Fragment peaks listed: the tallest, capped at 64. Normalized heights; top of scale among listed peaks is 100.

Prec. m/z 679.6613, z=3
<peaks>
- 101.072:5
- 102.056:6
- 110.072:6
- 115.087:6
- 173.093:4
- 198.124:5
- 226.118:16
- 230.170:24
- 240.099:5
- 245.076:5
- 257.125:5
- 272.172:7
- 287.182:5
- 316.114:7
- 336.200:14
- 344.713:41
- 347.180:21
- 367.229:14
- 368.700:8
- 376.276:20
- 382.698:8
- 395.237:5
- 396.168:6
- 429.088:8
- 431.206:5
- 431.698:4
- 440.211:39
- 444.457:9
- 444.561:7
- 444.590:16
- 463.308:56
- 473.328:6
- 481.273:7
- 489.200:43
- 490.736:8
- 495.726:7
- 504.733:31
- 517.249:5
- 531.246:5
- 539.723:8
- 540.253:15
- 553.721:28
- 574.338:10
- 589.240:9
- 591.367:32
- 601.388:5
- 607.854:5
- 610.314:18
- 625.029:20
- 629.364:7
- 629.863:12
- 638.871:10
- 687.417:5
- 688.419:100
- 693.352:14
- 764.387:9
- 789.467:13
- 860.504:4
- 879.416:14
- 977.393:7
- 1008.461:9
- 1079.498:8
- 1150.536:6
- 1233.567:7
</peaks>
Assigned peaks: 376.276 = y1, 463.308 = y2, 591.367 = y3, 688.419 = y4, 344.713 = y4++, 789.467 = y5, 395.237 = y5++, 860.504 = y6, 367.229 = b1, 481.273 = b2, 610.314 = b3, 396.168 = b4++, 977.393 = b6, 489.200 = b6++, 553.721 = b7++, 589.240 = b8++, 574.338 = y3-NH3, 287.182 = y3-H2O++, 336.200 = y4-NH3++, 693.352 = b4-H3PO4, 347.180 = b4-H3PO4++, 764.387 = b5-H3PO4, 382.698 = b5-H3PO4++, 879.416 = b6-H3PO4, 440.211 = b6-H3PO4++, 1008.461 = b7-H3PO4, 504.733 = b7-H3PO4++, 1079.498 = b8-H3PO4, 540.253 = b8-H3PO4++, 1150.536 = b9-H3PO4, 173.093 = int(AT), 198.124 = int(PQ-CO), 226.118 = int(PQ), 245.076 = int(DE), 316.114 = int(ADE), 101.072 = Q immonium, 102.056 = E immonium, 110.072 = H immonium, 230.170 = whole tag
Likeliest peptide: (tmt)-HNET(ph)ADEAATPQSK(tmt)
Confidence: 0.99
PTMs: a TMT 6/10/11-plex tag on the N-terminus, phosphorylation on T4 and a TMT 6/10/11-plex tag on K14
Precursor mass error: +0.2 ppm
Backbone bonds with an ion: 12 of 13
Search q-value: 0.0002
Protein match: Nucleolar and coiled-body phosphoprotein 1 (Nolc1, P41777)
Protein positions: 593-606
Order not shown by the fragments: A5-D6

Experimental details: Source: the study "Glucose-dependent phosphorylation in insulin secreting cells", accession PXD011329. The sample comes from Rattus norvegicus. Conditions of this sample: strain: INS-1E; material: cell lysate; medium: Krebs-Ringer bicarbonate HEPES buffer; extract: TiO2 phosphopeptide-enriched; multiplexed conditions: high glucose 16.7 mM and low glucose 2.5 mM at 5, 30 and 60 min. Cleaved with trypsin. Instrument = LTQ Orbitrap Elite.